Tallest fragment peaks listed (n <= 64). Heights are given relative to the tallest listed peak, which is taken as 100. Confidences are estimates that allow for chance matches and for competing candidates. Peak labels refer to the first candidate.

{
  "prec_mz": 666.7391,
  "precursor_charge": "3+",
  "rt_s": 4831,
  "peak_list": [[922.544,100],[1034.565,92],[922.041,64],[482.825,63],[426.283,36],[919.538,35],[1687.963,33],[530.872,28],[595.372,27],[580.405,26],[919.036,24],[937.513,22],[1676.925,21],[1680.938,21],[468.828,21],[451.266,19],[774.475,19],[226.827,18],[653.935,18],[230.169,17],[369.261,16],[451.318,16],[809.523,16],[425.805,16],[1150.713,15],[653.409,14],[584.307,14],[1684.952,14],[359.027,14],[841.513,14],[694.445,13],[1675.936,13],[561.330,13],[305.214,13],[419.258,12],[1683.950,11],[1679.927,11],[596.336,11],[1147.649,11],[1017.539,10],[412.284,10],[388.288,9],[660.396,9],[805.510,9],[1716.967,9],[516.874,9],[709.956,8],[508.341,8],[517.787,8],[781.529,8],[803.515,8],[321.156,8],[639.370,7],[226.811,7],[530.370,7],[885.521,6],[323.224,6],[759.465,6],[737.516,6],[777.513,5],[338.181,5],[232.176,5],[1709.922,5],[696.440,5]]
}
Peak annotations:
1034.565: y8
482.825: b3(2+)
426.283: b2(2+)
937.513: y7
451.266: y3
774.475: b8(2+)
653.409: b6(2+)
584.307: int. PPFIE
305.214: tag ion
419.258: b1
1147.649: y9
1017.539: y8-17
709.956: b7(2+)
517.787: y8(2+)
321.156: y2-17
338.181: y2
ID: (tmtpro)-NK(tmtpro)LPPFIEIYR
Probability: 99%
Modified residues: a TMTpro tag on the N-terminus and a TMTpro tag on K2
Calculated mass: 1997.1959 Da
Error: -0.2 ppm
Observed mass: 1997.195 Da
Order taken from the database: P5-F6, Y10-R11
Likely co-fragmented peptide: (tmtpro)-K(tmtpro)IPLVFVSGK(tmtpro)/3 at m/z 667.44, with y1 451.318, y2 508.341, y3 595.372, y4 694.445, y5 841.513, y8 1150.713

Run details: Proteolysis was carried out with trypsin. The mass spectrometer used for acquisition was Orbitrap Fusion Lumos.